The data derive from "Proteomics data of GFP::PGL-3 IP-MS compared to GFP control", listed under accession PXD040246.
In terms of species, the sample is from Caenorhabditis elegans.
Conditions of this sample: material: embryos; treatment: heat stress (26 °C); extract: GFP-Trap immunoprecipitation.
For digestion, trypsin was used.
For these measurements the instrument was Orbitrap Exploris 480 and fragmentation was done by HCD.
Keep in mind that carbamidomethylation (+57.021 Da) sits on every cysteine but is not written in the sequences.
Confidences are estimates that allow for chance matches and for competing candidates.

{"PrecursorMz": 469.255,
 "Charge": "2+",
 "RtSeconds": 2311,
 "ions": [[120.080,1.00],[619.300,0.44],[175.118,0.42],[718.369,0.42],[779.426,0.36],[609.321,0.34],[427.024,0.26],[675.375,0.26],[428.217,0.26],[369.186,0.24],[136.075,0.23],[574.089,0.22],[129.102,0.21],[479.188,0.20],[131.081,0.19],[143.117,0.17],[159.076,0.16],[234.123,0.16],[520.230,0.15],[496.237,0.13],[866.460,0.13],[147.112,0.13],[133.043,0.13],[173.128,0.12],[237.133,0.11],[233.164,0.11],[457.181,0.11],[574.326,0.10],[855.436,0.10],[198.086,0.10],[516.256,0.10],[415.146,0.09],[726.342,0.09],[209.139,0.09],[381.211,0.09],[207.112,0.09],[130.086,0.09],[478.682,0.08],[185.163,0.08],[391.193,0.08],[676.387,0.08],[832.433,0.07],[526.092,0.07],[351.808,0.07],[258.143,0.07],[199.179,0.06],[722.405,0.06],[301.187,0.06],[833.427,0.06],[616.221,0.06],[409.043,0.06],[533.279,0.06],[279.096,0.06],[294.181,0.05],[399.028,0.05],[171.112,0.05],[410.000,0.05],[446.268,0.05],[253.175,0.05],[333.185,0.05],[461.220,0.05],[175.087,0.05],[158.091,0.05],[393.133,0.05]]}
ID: ASGILDSFK
Confidence: 0.99
Next best: none close
Theoretical neutral mass: 936.4916 Da; Protein match: Plant Late Embryo Abundant (LEA) related (lea-1, H2FLL1); Taxon: Caenorhabditis elegans; Observed mass: 936.495 Da
Matched peaks:
mz,ion
120.080,immonium F
129.102,y1-H2O
130.086,y1-NH3
131.081,a2
147.112,y1
159.076,b2
198.086,b3-H2O
258.143,internal SGI
294.181,y2
381.211,y3
496.237,y4
609.321,y5
722.405,y6
779.426,y7
866.460,y8